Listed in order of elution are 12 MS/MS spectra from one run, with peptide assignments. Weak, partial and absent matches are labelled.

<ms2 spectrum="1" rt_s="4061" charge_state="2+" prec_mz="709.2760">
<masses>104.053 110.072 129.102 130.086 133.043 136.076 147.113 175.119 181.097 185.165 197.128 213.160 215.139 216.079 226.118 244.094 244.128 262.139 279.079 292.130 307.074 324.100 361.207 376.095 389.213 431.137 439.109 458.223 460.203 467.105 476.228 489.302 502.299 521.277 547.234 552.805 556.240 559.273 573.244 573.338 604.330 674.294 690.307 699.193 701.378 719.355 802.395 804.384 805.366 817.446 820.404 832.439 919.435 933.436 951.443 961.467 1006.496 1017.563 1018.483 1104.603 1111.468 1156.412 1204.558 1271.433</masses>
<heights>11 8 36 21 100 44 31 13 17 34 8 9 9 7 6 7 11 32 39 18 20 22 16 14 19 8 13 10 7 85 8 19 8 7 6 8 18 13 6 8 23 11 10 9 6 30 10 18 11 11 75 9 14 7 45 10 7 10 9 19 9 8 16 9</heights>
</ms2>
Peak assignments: 104.053 (imm M), 129.102 (y1-H2O), 130.086 (y1-NH3), 133.043 (imm C(cam)), 136.076 (imm Y), 147.113 (y1), 244.128 (y2-H2O), 262.139 (y2), 279.079 (a2), 307.074 (b2), 324.100 (int. YC[Carbamidomethyl]), 361.207 (y3), 439.109 (a3), 458.223 (int. DDKV), 460.203 (int. TDDK), 467.105 (b3), 476.228 (y8++), 489.302 (y4), 547.234 (y9-H2O++), 556.240 (y9++), 604.330 (y5), 699.193 (b5), 719.355 (y6), 802.395 (y7-H2O), 820.404 (y7), 933.436 (y8-H2O), 951.443 (y8), 1111.468 (y9), 1156.412 (b9), 1271.433 (b10)
Proposed peptide: C[Pyro-carbamidomethyl]YC[Carbamidomethyl]MTDDKVDK
Confidence: 0.75
Not ruled out: n/a

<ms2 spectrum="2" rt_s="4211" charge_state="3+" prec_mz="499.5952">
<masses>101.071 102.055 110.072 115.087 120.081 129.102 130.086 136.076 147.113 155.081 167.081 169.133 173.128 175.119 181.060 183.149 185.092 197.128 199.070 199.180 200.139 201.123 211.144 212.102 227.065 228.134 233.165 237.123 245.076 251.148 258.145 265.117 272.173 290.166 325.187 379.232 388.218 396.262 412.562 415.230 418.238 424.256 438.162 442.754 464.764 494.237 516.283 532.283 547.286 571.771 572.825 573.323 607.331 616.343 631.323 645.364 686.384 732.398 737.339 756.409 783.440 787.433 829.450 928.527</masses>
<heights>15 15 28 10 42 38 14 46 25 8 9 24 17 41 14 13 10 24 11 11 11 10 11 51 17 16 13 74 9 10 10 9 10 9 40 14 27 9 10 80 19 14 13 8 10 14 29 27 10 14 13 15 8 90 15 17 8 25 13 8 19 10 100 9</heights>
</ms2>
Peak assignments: 102.055 (a1), 175.119 (y1), 227.065 (b2-H2O), 245.076 (b2), 325.187 (int. PNL), 415.230 (y7++), 418.238 (y11+++), 424.256 (int. PNLV), 438.162 (b4-H2O), 464.764 (y8++), 532.283 (y4), 645.364 (y5), 732.398 (y6), 829.450 (y7), 928.527 (y8)
Proposed peptide: EDPNLVPSIS[Formyl]NKR
Confidence: 0.80
Not ruled out: EDPNLVPSISNK[Formyl]R 0.05
The fragments leave the site open.

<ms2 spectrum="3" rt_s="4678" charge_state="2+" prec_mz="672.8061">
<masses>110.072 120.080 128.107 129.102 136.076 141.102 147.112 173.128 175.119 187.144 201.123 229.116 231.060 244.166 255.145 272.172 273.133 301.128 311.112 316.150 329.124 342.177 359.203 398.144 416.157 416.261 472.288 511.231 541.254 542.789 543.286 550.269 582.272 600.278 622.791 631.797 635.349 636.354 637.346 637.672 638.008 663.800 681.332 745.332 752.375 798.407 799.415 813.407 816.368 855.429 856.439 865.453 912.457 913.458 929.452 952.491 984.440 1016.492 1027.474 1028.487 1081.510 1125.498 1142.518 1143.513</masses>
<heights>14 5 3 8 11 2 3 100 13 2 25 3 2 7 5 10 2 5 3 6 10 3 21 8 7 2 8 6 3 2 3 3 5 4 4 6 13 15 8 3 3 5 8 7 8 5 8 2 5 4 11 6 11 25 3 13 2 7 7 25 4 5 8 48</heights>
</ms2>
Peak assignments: 110.072 (imm H), 136.076 (imm Y), 175.119 (y1), 301.128 (a2), 311.112 (b2-H2O), 329.124 (b2), 398.144 (b3-H2O), 416.157 (b3), 511.231 (b4-H2O), 582.272 (b5-H2O), 600.278 (b5), 663.800 (prec-H2O++), 681.332 (y5-CH4SO), 745.332 (y5), 752.375 (y6-CH4SO), 816.368 (y6), 865.453 (y7-CH4SO), 929.452 (y7), 952.491 (y8-CH4SO), 1016.492 (y8)
Proposed peptide: [Formyl]-YHSLAPM[Oxidation]YYR
Confidence: 0.85
Not ruled out: n/a
Intensity explained: 25%

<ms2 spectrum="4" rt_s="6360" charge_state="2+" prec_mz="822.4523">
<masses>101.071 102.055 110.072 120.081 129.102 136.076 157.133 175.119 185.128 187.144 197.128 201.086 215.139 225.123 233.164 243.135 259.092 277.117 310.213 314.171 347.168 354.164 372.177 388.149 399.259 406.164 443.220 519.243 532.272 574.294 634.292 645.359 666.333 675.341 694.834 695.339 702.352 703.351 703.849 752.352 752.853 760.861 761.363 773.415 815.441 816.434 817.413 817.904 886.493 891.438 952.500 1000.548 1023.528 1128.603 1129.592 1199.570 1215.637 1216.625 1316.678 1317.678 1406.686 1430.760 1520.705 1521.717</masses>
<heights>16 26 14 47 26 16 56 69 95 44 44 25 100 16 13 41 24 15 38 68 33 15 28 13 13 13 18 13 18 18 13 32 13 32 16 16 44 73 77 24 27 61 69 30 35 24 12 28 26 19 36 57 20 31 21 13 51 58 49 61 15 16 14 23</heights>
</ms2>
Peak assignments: 101.071 (imm Q), 102.055 (imm E), 175.119 (y1), 187.144 (a2), 197.128 (b2-H2O), 215.139 (b2), 310.213 (b3-H2O), 532.272 (y4), 645.359 (y5), 773.415 (y6), 886.493 (y7), 1000.548 (y8), 1128.603 (y9), 1215.637 (y10), 1316.678 (y11), 1317.678 (y11 isotope)
Proposed peptide: LTITSQNLQLES[Formyl]LR
Confidence: 0.85
Not ruled out: n/a
Intensity explained: 33%; Species: Mus musculus

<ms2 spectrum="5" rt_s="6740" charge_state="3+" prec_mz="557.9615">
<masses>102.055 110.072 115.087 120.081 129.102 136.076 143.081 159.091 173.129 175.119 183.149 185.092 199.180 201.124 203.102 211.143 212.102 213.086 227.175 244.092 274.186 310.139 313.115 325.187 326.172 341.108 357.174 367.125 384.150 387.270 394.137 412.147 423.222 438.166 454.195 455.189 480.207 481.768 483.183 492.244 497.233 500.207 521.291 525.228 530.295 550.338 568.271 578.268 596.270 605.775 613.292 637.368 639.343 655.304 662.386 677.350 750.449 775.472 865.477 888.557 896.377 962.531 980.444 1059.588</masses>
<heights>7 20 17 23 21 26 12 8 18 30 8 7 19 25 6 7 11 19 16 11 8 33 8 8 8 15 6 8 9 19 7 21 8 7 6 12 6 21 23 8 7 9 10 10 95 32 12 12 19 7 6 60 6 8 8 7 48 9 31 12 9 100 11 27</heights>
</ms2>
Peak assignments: 115.087 (a2), 136.076 (imm Y), 143.081 (b2), 173.129 (int. LS-CO), 175.119 (y1), 183.149 (int. LP-CO), 185.092 (int. PD-CO), 201.124 (int. LS), 211.143 (int. LP), 213.086 (int. PD), 244.092 (int. N[Deamidated]GA), 274.186 (y2), 310.139 (int. PPD), 326.172 (int. PDL), 357.174 (int. N[Deamidated]GAL), 387.270 (y3), 412.147 (b5-NH3), 423.222 (int. LPPD), 481.768 (y8++), 483.183 (b6-NH3), 500.207 (b6), 521.291 (y9-H2O++), 530.295 (y9++), 550.338 (y4), 596.270 (b7-NH3), 613.292 (b7), 637.368 (y5), 750.449 (y6), 865.477 (y7), 962.531 (y8), 1059.588 (y9)
Proposed peptide: AANN[Deamidated]GALPPDLSYIVR
Confidence: 0.65
Not ruled out: AAN[Deamidated]NGALPPDLSYIVR 0.30
The fragments leave the site open.
Species: Mus musculus

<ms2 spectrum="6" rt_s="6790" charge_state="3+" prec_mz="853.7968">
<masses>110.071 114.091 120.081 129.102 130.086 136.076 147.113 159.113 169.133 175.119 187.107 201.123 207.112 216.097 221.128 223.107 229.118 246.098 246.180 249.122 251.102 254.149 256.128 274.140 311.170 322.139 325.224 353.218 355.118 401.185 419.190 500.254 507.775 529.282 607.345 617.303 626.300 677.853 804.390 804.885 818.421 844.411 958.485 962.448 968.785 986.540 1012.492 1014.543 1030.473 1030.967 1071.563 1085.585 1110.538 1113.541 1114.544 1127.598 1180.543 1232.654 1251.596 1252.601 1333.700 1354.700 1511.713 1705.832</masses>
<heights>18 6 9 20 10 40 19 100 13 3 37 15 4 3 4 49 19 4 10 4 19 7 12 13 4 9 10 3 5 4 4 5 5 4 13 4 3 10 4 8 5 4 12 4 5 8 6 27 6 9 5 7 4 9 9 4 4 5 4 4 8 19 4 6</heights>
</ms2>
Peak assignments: 120.081 (imm F), 129.102 (y1-H2O), 130.086 (y1-NH3), 147.113 (y1), 201.123 (a2), 229.118 (b2), 246.180 (y2), 311.170 (int. PVN), 401.185 (int. P[Oxidation]GMV), 500.254 (int. P[Oxidation]GMVV), 507.775 (y9++), 818.421 (y7), 1014.543 (y9), 1085.585 (y10), 1127.598 (b11), 1232.654 (y11), 1333.700 (y12)
Proposed peptide: VETGVLKP[Oxidation]GMVVTFAPVNVT[Formyl]TEVK
Confidence: 0.15
Not ruled out: VETGVLKPGM[Oxidation]VVTFAPVNVT[Formyl]TEVK 0.10; VETGVLKPGM[Oxidation]VVTFAPVNVTT[Formyl]EVK 0.10
The fragments leave the site open.

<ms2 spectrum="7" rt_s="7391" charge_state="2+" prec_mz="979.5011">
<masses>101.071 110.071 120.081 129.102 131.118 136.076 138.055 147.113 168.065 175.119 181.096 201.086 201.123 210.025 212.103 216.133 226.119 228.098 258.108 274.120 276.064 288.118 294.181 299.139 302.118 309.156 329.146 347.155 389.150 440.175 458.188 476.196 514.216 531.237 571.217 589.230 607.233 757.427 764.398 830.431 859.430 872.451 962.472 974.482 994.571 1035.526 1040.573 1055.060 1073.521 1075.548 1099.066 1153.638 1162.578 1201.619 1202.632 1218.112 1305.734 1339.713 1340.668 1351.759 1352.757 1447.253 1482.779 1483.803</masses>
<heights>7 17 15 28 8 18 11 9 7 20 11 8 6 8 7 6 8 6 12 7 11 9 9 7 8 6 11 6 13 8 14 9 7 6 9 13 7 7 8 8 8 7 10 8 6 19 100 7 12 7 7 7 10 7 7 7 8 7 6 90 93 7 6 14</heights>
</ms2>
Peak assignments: 175.119 (y1), 258.108 (b3-H2O), 288.118 (int. SAE), 329.146 (b4-H2O), 347.155 (b4), 458.188 (b5-H2O), 476.196 (b5), 589.230 (b6-H2O), 607.233 (b6), 830.431 (y8), 1040.573 (y10), 1153.638 (y11), 1351.759 (y13), 1352.757 (y13 isotope), 1482.779 (y14)
Proposed peptide: TSSAEMPTIPLGS[Formyl]AVEAIR
Confidence: 0.35
Not ruled out: n/a

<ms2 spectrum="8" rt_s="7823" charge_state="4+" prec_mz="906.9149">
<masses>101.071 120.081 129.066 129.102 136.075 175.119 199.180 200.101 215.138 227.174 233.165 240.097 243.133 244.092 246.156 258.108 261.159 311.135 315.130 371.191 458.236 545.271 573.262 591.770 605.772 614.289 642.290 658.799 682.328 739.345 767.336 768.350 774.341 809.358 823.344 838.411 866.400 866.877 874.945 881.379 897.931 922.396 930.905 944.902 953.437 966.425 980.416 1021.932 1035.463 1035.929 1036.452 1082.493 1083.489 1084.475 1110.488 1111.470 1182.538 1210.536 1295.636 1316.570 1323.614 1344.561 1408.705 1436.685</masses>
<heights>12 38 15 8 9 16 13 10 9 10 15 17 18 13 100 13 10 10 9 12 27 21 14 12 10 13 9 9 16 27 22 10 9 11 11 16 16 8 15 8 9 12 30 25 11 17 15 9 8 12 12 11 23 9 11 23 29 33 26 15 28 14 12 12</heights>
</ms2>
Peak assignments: 101.071 (imm Q), 120.081 (imm F), 129.066 (int. AG), 175.119 (y1), 199.180 (int. LL-CO), 200.101 (int. QA), 215.138 (int. LE-CO), 227.174 (int. LL), 233.165 (a2), 240.097 (int. EQ-H2O), 243.133 (int. LE), 244.092 (int. GGE), 246.156 (y2), 258.108 (int. EQ), 261.159 (b2), 315.130 (int. AGAD), 371.191 (int. LEQ), 458.236 (y4), 545.271 (y5), 605.772 (b11++), 642.290 (b5), 658.799 (y12++), 682.328 (y6), 739.345 (b6), 809.358 (y15++), 838.411 (y8), 866.877 (y16++), 922.396 (y18-NH3++), 930.905 (y18++), 953.437 (y9), 966.425 (y19++), 1021.932 (y20-NH3++), 1082.493 (y10), 1111.470 (b10), 1182.538 (a11), 1210.536 (b11), 1295.636 (a12), 1316.570 (y12), 1323.614 (b12)
Proposed peptide: FLS[Formyl]EHPGGEEVLLEQAGADATESFEDVGHSPDAR
Confidence: 0.70
Not ruled out: [Formyl]-FLSEHPGGEEVLLEQAGADATESFEDVGHSPDAR 0.10
The fragments leave the site open.
Species: Mus musculus

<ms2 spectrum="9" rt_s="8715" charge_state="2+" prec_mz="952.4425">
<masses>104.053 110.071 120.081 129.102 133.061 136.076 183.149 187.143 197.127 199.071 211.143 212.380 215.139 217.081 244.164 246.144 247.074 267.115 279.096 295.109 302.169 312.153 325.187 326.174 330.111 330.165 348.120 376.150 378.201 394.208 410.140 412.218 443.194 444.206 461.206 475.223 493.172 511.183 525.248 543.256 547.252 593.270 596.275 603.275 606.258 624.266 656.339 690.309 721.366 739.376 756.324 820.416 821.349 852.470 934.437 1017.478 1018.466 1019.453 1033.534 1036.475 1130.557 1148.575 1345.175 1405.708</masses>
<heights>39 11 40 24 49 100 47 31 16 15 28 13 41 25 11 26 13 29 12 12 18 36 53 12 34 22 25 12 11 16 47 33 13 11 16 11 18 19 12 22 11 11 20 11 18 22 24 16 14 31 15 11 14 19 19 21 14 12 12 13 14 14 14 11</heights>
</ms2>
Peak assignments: 104.053 (imm M), 133.061 (y1), 136.076 (imm Y), 246.144 (y2), 279.096 (b2), 325.187 (int. PIN), 326.174 (int. DPI), 330.111 (int. MDT-H2O), 330.165 (y3-NH3), 348.120 (int. MDT), 376.150 (b3), 378.201 (int. TIY), 410.140 (int. YMD), 412.218 (int. PINS), 444.206 (y4-H2O), 461.206 (int. MDTL), 511.183 (int. YMDT), 543.256 (int. PINSM), 603.275 (b5), 656.339 (int. PINSML), 690.309 (b6), 756.324 (y6), 821.349 (b7), 934.437 (b8), 1017.478 (b9-H2O), 1018.466 (b9-NH3), 1130.557 (b10-H2O), 1148.575 (b10)
Proposed peptide: YDPINSMLTIYMDTLN
Confidence: 0.99
Not ruled out: n/a
Intensity explained: 50%; Species: Mus musculus

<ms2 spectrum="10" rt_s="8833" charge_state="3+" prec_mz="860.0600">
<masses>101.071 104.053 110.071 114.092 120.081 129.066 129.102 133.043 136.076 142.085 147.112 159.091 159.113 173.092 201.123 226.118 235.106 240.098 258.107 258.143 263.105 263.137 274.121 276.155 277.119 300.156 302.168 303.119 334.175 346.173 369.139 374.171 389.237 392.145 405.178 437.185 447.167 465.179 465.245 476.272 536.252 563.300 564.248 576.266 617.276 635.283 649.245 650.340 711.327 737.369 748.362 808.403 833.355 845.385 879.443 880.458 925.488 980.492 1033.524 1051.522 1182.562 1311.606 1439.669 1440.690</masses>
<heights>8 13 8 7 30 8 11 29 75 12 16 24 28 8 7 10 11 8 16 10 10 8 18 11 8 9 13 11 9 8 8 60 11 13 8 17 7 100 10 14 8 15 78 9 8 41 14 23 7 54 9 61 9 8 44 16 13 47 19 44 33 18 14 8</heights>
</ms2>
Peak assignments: 101.071 (imm Q), 104.053 (imm M), 114.092 (a1), 120.081 (imm F), 129.102 (y1-H2O), 133.043 (imm C(cam)), 136.076 (imm Y), 142.085 (b1), 147.112 (y1), 173.092 (int. AT), 201.123 (int. SL), 240.098 (int. EQ-H2O), 258.107 (int. EQ), 258.143 (y2-H2O), 263.137 (int. YV), 274.121 (a2), 276.155 (y2), 277.119 (int. FE), 300.156 (int. ALD), 334.175 (int. YVA), 389.237 (y3), 392.145 (int. DFE), 405.178 (int. FEQ), 437.185 (a3), 447.167 (b3-H2O), 465.179 (b3), 476.272 (y4), 536.252 (a4), 563.300 (y5), 564.248 (b4), 617.276 (b5-H2O), 635.283 (b5), 650.340 (y6), 711.327 (y14-H2O++), 737.369 (y7), 748.362 (b6), 808.403 (y8), 845.385 (b7-H2O), 879.443 (y9), 980.492 (y10), 1033.524 (y11-H2O), 1051.522 (y11), 1182.562 (y12), 1311.606 (y13), 1439.669 (y14)
Proposed peptide: [Formyl]-LC[Carbamidomethyl]YVALDFEQEMATAASSSSLEK
Confidence: 0.45
Not ruled out: n/a

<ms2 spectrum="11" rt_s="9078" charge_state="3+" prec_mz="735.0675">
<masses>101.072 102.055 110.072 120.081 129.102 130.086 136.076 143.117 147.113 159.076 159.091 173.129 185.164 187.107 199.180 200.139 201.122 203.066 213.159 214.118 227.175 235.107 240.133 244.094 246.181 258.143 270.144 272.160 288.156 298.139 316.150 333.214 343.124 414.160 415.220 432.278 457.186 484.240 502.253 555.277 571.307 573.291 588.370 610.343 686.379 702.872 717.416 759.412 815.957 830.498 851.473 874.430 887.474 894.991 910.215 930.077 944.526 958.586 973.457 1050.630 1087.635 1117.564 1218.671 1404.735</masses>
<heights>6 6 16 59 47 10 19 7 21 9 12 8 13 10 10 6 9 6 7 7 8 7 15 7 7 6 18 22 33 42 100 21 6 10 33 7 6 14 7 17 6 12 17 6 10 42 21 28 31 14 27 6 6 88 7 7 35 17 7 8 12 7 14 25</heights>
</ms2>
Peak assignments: 102.055 (imm E), 129.102 (y1-H2O), 130.086 (y1-NH3), 147.113 (y1), 159.076 (int. SA), 173.129 (int. SL-CO), 185.164 (int. LV-CO), 187.107 (int. VS), 199.180 (int. LL-CO), 201.122 (int. SL), 203.066 (b2), 213.159 (int. LV), 227.175 (int. LL), 240.133 (int. EK-H2O), 246.181 (y2), 258.143 (int. EK), 272.160 (int. SAL), 288.156 (a3), 298.139 (b3-H2O), 316.150 (b3), 333.214 (y3), 415.220 (b4), 432.278 (y4), 484.240 (b5-H2O), 502.253 (b5), 555.277 (b6-H2O), 573.291 (b6), 588.370 (y6), 686.379 (b7), 702.872 (y13++), 717.416 (y7), 759.412 (y14++), 815.957 (y15++), 830.498 (y8), 851.473 (y16++), 894.991 (y17++), 944.526 (y18++), 958.586 (y9), 1087.635 (y10), 1218.671 (y11), 1404.735 (y13)
Proposed peptide: [Formyl]-SSLVSALLGEMEKLEGVVSVK
Confidence: 0.65
Not ruled out: S[Formyl]SLVSALLGEMEKLEGVVSVK 0.10; SS[Formyl]LVSALLGEMEKLEGVVSVK 0.10
The fragments leave the site open.
Species: Mus musculus

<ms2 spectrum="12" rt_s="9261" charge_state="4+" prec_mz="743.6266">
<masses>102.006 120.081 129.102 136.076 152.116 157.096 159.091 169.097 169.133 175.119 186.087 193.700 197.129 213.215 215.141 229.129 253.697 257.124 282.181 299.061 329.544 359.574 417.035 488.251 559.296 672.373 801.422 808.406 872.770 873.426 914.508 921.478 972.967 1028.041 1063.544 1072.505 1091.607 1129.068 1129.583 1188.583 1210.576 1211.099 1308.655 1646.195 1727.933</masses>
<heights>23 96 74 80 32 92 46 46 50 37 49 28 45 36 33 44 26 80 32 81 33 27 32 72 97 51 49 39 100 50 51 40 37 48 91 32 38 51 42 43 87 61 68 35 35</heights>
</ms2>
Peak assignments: 129.102 (a2), 136.076 (imm Y), 157.096 (b2), 169.097 (int. AP), 169.133 (int. PV-CO), 175.119 (y1), 186.087 (int. NA), 197.129 (int. PV), 215.141 (int. LT), 229.129 (y2-NH3), 257.124 (int. NAA), 488.251 (y5), 559.296 (y6), 672.373 (y7), 801.422 (y8), 914.508 (y9), 1028.041 (y19++), 1063.544 (y20++), 1129.068 (y21++), 1210.576 (y22++), 1308.655 (y24++)
Proposed peptide: VGAGAPVYMAAVLEYLTAEILELAGNAAR with a calcium ion in place of two protons (+37.947 Da); the site is not settled
Confidence: 0.40
Not ruled out: n/a

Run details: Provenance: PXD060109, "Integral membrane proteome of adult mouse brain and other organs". The biological material was derived from Mus musculus. The digest was prepared with trypsin.